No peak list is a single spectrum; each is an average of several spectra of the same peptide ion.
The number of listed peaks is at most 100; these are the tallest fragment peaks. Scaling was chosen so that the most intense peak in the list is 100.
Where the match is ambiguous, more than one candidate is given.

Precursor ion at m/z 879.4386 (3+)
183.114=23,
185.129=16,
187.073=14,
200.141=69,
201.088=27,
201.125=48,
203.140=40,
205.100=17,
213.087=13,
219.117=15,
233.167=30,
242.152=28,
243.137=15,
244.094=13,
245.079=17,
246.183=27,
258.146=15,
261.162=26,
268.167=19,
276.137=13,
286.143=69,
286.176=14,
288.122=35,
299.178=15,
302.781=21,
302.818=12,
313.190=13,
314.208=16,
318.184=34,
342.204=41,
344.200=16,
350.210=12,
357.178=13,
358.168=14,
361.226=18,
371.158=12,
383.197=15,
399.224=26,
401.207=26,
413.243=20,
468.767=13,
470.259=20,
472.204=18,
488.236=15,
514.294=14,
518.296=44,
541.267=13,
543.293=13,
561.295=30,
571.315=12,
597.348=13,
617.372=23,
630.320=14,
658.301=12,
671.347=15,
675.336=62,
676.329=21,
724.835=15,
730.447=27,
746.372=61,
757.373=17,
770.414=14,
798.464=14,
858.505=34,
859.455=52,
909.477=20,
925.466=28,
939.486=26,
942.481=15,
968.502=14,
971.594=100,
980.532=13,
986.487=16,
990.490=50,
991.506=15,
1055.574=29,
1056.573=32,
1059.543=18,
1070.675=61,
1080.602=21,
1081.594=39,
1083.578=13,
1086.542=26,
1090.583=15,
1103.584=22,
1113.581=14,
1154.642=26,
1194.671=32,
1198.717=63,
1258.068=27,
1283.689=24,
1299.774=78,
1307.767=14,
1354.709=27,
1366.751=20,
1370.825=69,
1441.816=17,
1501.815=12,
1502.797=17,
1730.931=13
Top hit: LDIATGET[Acetyl]VEFAEVLM[Oxidation]IANGEEVK (0.90)
Modifications: acetylation on T8 and oxidation on M16; Monoisotopic mass: 2635.2939 Da; Intensity explained: 23%; Backbone bonds with an ion: 10 of 23; Protein's organism: Escherichia coli
Matched peaks:
a2: 201.125
y2: 246.183
a3: 314.208
b3: 342.204
b4: 413.243
b5: 514.294
y5: 561.295
b6: 571.315
y6-NH3: 658.301
y6: 675.336
y6 isotope: 676.329
y7: 746.372
y8: 859.455
b9: 942.481
y10-CH4SO: 1055.574
y10-CH4SO isotope: 1056.573
y11-CH4SO: 1154.642
y12-CH4SO: 1283.689
y14-CH4SO: 1501.815
y14-CH4SO isotope: 1502.797

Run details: This sample is of Escherichia coli origin. Spectra were acquired by HCD fragmentation.